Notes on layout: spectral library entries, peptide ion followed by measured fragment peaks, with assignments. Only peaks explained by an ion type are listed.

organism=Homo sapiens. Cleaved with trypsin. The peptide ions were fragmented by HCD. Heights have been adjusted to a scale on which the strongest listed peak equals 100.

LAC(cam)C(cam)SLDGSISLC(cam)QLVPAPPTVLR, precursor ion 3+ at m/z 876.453
101.071   3 (immonium Q)
133.043   6 (immonium C(cam))
141.102   3 (internal PA-CO)
169.097   3 (internal PA)
173.128   1 (internal SL-CO)
175.119   2 (y1)
183.113   1 (internal SL-H2O)
185.128   1 (b2)
197.128   2 (internal VP)
201.123   2 (internal SL)
214.155   1 (internal QL-CO)
242.150   2 (internal QL)
289.096   12 (internal C(cam)Q)
341.716   14 (y6++)
345.159   2 (b3)
361.153   2 (internal C(cam)SL)
402.180   5 (internal LC(cam)Q)
425.761   5 (y8++)
489.214   2 (internal SLC(cam)Q)
585.373   2 (y5)
592.221   1 (b5)
665.404   2 (y6-NH3)
682.425   8 (y6)
705.304   3 (b6)
753.461   2 (y7)
820.330   4 (b7)
850.514   100 (y8)
946.370   4 (b9-H2O)
949.584   9 (y9)
964.380   3 (b9)
1059.462   5 (b10-H2O)
1077.464   3 (b10)
1146.490   5 (b11-H2O)
1164.496   2 (b11)
1259.575   3 (b12-H2O)
1277.586   2 (b12)
P(correct): 99%